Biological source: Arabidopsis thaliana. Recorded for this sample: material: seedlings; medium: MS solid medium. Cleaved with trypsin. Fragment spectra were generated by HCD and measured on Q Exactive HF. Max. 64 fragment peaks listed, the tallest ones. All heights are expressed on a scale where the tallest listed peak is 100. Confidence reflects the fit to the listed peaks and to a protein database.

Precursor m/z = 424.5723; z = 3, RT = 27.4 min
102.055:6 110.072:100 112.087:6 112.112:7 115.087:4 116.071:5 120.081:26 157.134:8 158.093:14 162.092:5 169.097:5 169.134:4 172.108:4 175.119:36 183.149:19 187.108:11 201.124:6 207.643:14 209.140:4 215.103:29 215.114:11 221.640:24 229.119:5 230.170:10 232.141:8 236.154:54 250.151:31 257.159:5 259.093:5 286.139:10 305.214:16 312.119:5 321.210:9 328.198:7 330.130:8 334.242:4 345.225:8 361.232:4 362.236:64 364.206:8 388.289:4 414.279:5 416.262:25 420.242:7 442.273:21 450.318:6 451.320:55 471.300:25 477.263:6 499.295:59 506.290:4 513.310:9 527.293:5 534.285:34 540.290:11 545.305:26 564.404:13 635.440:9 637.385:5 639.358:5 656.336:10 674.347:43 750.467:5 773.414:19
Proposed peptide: [TMTpro]-GHVEEALGR (very strong, 99%)
Modifications: a TMTpro tag on the N-terminus
Elemental formula: C48[13C]7H91N15[15N]2O17
Mass error: -0.3 ppm
Bonds covered: 8 of 8
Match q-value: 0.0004
Order taken from the database: none
Labelled peaks:
ion	m/z
imm E	102.055
imm H	110.072
imm R-NH3	112.087
y1-NH3	158.093
y1	175.119
VE-CO internal	201.124
y2-NH3	215.114
VE internal	229.119
y2	232.141
b2++	250.151
EE internal	259.093
whole tag	305.214
EEA-H2O internal	312.119
y3-NH3	328.198
EEA internal	330.130
a1	334.242
y3	345.225
b1	362.236
b4++	364.206
y4	416.262
a2	471.300
b2	499.295
y5-H2O	527.293
b8-H2O++	540.290
y5	545.305
y6-H2O	656.336
y6	674.347
y7	773.414